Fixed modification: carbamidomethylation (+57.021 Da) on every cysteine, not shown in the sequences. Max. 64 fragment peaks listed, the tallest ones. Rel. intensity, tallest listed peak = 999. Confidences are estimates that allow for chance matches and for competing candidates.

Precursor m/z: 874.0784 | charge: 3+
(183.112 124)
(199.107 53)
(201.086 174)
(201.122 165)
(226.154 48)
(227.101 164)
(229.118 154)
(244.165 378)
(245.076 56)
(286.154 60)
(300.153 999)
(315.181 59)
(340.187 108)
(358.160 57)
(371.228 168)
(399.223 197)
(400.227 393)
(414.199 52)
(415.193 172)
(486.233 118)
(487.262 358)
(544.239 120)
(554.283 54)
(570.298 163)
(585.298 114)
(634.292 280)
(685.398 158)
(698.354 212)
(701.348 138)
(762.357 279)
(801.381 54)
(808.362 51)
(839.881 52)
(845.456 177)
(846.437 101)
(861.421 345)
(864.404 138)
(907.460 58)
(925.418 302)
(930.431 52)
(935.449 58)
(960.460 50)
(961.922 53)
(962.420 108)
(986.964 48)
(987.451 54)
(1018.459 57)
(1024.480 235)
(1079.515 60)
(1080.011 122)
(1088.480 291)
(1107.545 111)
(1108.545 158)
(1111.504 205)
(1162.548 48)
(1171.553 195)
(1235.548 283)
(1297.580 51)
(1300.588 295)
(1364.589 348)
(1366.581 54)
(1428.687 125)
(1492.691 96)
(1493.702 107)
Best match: VAEVWLDEWKEFYYQM(+15.99)SPGAR (very high, 98%)
Mods: oxidation on M16; Molecular formula: C122H170N28O35S; Calculated monoisotopic mass: 2619.2104 Da; Error: +1.1 ppm; Bond coverage: 14 of 20; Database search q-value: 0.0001; Precursor neutral mass: 2619.213 Da
Identified fragments:
(183.112 124) unassigned
(199.107 53) unassigned
(201.086 174) internal AE
(201.122 165) internal EV-CO
(226.154 48) unassigned
(227.101 164) unassigned
(229.118 154) internal EV
(244.165 378) unassigned
(245.076 56) internal DE
(286.154 60) y3-NH3
(300.153 999) b3
(315.181 59) internal WK
(340.187 108) unassigned
(358.160 57) internal LDE
(371.228 168) a4
(399.223 197) b4
(400.227 393) y4
(414.199 52) unassigned
(415.193 172) internal EVW
(486.233 118) internal AEVW
(487.262 358) y5
(544.239 120) internal WLDE
(554.283 54) unassigned
(570.298 163) y6-CH4SO
(585.298 114) b5
(634.292 280) y6
(685.398 158) unassigned
(698.354 212) y7-CH4SO
(701.348 138) unassigned
(762.357 279) y7
(801.381 54) unassigned
(808.362 51) unassigned
(839.881 52) y13++
(845.456 177) unassigned
(846.437 101) unassigned
(861.421 345) y8-CH4SO
(864.404 138) unassigned
(907.460 58) unassigned
(925.418 302) y8
(930.431 52) unassigned
(935.449 58) unassigned
(960.460 50) unassigned
(961.922 53) y15++
(962.420 108) y15++ isotope
(986.964 48) unassigned
(987.451 54) unassigned
(1018.459 57) y16++
(1024.480 235) y9-CH4SO
(1079.515 60) unassigned
(1080.011 122) unassigned
(1088.480 291) y9
(1107.545 111) unassigned
(1108.545 158) unassigned
(1111.504 205) y17++
(1162.548 48) unassigned
(1171.553 195) y10-CH4SO
(1235.548 283) y10
(1297.580 51) unassigned
(1300.588 295) y11-CH4SO
(1364.589 348) y11
(1366.581 54) unassigned
(1428.687 125) y12-CH4SO
(1492.691 96) y12
(1493.702 107) y12 isotope

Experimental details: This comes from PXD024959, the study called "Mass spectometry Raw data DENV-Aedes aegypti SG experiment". The study covers Aedes aegypti and Dengue virus. The digestion used trypsin.